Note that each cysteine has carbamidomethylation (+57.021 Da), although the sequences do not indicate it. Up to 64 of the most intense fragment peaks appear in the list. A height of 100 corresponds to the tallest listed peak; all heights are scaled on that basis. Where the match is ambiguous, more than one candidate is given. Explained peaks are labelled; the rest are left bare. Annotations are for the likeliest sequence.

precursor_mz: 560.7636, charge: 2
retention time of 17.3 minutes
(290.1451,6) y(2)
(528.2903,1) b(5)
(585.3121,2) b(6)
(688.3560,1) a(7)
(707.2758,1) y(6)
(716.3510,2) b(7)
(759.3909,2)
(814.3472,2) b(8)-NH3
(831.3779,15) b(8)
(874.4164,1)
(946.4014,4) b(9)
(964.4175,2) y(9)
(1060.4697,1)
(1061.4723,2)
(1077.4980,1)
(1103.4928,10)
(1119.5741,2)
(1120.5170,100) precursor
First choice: RGTVNGMDDR
Confidence: almost certain
Not ruled out: none
Modifications: none; Elemental formula: C42H73N17O17S; Theoretical neutral mass: 1119.5091 Da; Intensity explained: 87%; Bonds covered: 7 of 9; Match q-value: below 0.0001; From protein: Elongation factor G (fusA, A0A3M7LG00); Location: 640-649; Order not fixed by the main ion series: G2-V4

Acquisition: In terms of species, the sample is from Chryseobacterium nematophagum. The study asks how Rhs toxin complexes (RtnA, RtnB, RtnC) of Chryseobacterium nematophagum are secreted and whether secretion depends on the type IX secretion system. Culture supernatant proteins (secretomes) from wild type and a T9SS mutant were compared by label-free proteomics, three replicates each. Conditions of this sample: material: culture supernatant (secreted proteins); genotype: wild type; time: overnight culture; extract: TCA precipitation. The digestion used trypsin. Tandem mass spectra were obtained on timsTOF HT.